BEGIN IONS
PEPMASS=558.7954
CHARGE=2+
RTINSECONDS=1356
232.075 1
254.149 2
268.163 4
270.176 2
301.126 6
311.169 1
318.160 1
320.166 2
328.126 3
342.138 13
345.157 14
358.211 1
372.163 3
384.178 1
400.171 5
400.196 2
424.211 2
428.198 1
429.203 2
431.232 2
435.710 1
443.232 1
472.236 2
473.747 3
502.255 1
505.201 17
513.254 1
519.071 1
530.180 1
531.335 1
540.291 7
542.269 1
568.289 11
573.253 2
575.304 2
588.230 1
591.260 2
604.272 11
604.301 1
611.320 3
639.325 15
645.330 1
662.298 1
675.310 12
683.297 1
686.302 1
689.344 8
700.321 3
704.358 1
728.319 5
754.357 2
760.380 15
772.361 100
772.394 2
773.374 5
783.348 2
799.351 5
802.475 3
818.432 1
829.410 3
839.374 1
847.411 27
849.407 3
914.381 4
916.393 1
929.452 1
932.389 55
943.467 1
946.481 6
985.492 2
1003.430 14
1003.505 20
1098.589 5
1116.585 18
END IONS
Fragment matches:
575.304 y5+
689.344 y6+ +N
760.380 y7+ +A
847.411 y8+ +S
424.211 y8++
946.481 y9+ +V
473.747 y9++
1003.505 y10+ +G
502.255 y10++
270.176 b3+ +IGV
829.410 y8-H2O+
929.452 y9-NH3+
985.492 y10-H2O+
1116.585 prec+
Assignment: IGVSANDEAIK
Conf.: very strong, 99%
Chemical formula: C47H81N13O18
Calculated monoisotopic mass: 1115.5823 Da
Mass error: -5.4 ppm
Intensity explained: 23%
Backbone bonds with an ion: 6 of 10
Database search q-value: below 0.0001
Protein match: MobA-like NTP transferase domain protein (CCNA_01211, A0A0H3C7K8)
Termini: one end was not made by the enzyme

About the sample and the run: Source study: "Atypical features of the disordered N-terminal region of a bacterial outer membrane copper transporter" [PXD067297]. In terms of species, the sample is from Caulobacter vibrioides NA1000. Sample details: strain: NA1000; medium: PYE. Proteolysis: trypsin. Run on timsTOF Pro.